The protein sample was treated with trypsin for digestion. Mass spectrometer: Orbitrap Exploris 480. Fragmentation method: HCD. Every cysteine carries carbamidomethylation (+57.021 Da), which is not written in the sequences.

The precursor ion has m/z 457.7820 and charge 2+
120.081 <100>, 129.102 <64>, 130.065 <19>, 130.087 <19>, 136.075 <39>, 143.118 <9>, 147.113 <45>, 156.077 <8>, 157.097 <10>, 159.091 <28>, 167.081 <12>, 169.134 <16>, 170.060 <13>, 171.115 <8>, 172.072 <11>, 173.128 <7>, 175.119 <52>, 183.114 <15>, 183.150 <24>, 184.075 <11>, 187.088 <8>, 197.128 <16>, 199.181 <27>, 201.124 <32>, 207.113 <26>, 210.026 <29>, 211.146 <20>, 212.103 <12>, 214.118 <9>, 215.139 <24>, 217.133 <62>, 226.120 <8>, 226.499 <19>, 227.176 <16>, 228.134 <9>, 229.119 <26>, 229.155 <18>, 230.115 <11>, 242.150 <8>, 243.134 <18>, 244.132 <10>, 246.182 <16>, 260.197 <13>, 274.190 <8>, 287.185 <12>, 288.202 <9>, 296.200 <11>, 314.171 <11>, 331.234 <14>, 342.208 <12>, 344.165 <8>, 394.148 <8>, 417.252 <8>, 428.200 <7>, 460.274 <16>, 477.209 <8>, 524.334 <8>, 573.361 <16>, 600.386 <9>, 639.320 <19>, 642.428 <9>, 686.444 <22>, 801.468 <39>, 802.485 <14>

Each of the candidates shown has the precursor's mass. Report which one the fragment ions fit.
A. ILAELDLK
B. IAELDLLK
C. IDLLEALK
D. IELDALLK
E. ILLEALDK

Answer: C
Series b and y, matched ions: 4 for A, 4 for B, 9 for C, 4 for D and 3 for E.

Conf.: 99%
Peaks accounted for: [(129.102, "y1-H2O"), (130.087, "y1-NH3"), (147.113, "y1"), (201.124, "a2"), (229.119, "b2"), (260.197, "y2"), (287.185, "y5++"), (314.171, "int. LEA"), (331.234, "y3"), (460.274, "y4"), (573.361, "y5"), (686.444, "y6"), (801.468, "y7")]